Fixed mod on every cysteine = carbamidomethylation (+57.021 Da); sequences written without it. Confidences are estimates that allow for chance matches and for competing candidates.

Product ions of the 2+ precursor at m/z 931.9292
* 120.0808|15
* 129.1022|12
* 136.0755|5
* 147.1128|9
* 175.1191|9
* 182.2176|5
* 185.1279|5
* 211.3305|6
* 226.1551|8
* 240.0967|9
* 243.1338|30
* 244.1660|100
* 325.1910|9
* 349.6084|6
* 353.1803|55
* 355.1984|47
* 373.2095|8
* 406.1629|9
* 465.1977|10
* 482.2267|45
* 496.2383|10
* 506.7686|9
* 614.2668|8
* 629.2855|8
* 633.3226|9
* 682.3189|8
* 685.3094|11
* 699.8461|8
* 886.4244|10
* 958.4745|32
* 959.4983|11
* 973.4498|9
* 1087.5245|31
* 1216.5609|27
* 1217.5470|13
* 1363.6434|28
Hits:
#1 Q(+0.98)QLEFEEAENSALEPK 55%
#2 QQ(+0.98)LEFEEAENSALEPK 15%
#3 QQLEFEEAENSALEPK with an M+1 precursor 15%
Observed mass: 1861.844 Da
What each peak is, assuming the first:
imm. F	120.0808
y1-H2O	129.1022
y1	147.1128
internal AL	185.1279
y2-H2O	226.1551
b2-H2O	240.0967
internal LE	243.1338
y2	244.1660
b3-H2O	353.1803
y3-H2O	355.1984
y3	373.2095
internal EFE	406.1629
b4-H2O	482.2267
b5-H2O	629.2855
y12 2+	682.3189
y9	958.4745
y10	1087.5245
y11	1216.5609
y12	1363.6434

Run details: The sample was prepared from Homo sapiens. The digesting enzyme was trypsin. Ion dissociation was performed by HCD.